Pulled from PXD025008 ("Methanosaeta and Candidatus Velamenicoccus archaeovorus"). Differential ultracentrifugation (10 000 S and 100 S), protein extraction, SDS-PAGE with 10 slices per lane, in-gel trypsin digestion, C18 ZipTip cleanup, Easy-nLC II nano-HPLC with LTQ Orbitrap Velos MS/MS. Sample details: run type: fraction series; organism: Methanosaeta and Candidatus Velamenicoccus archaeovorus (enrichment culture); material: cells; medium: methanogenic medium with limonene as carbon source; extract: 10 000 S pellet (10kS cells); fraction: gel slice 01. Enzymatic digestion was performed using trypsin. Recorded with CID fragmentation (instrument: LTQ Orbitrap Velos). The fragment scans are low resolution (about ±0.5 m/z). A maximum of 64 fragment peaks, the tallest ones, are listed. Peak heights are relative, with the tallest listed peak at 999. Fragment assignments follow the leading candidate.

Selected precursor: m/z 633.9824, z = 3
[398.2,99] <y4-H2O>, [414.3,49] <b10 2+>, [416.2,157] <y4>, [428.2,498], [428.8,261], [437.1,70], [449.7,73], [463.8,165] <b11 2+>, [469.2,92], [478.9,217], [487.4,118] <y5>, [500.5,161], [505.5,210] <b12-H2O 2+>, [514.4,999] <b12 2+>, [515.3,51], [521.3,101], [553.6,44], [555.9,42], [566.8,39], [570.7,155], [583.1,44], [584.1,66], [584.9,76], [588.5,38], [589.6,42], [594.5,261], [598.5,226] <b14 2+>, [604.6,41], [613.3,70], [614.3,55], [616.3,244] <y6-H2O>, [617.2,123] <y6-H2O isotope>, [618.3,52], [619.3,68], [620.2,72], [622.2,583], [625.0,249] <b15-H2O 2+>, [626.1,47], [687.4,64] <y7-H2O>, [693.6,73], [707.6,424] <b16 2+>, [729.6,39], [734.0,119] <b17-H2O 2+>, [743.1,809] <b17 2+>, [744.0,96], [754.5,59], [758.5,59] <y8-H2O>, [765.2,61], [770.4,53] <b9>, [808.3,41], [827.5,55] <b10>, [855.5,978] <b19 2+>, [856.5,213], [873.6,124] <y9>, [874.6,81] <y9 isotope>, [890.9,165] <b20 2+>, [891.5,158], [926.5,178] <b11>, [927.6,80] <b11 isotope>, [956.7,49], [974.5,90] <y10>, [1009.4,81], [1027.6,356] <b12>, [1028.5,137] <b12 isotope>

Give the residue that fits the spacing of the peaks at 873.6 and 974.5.
With a residue mass of 101.0, threonine (T) matches the gap of 100.9.

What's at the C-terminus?
Residue: threonine (T).

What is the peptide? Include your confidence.
AGGHSFGGVGVTPAAFAPQAT
Match confidence: secure

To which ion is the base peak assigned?
The ion b12 2+ accounts for m/z 514.4: the first 12 residues (AGGHSFGGVGVT), charge 2+.

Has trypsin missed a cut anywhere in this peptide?
There are none.